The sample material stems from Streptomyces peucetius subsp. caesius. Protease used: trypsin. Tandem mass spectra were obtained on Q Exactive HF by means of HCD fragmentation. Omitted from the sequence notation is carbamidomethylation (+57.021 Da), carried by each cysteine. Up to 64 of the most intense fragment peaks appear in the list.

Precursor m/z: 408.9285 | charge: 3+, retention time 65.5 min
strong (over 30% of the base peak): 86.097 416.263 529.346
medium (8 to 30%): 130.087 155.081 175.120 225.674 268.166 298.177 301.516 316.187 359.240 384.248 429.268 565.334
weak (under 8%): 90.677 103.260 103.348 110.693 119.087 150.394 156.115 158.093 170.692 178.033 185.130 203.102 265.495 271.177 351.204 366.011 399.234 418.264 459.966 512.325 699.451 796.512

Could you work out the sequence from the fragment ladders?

The precursor's neutral mass is 1223.764 Da, given m/z 408.9285 and charge 3+.

Beginning at water plus a proton (19.018), read the y ions from the C-terminus:
y1 175.120: +156.102 = R
y3 359.240: +184.120 = possibly A + L/I
y4 416.263: +57.023 = G
y5 529.346: +113.083 = L/I
y7 699.451: +170.105 = possibly A + V, or G + L/I
y8 796.512: +97.061 = P
Remaining mass between the last y ion and MH+: 428.26 = a gap (residues unknown)

b series, read from the N-terminus, beginning at a proton (1.007):
b2 203.102: +202.095 = possibly A + M, or T + T
b3 316.187: +113.085 = L/I
b4 429.268: +113.081 = L/I

That gives [202.095]LLP[170.105]LG[184.120]R; these steps do not settle the rest. Any L could be I.

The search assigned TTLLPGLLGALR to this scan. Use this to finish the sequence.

202.095: TT, 202.095 by calculation
170.105: GL, 170.106 by calculation
184.120: AL, 184.121 by calculation
The whole peptide comes to 1223.760 Da, against 1223.764 measured.

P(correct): 99%
Interpreted peaks:
86.10,imm L/I
155.08,internal PG
158.09,y1-NH3
175.12,y1
185.13,internal AL
203.10,b2
268.17,internal LPG
271.18,y2-NH3
298.18,b3-H2O
316.19,b3
359.24,y3
399.23,y4-NH3
416.26,y4
429.27,b4
512.33,y5-NH3
529.35,y5
565.33,b6-H2O
699.45,y7
796.51,y8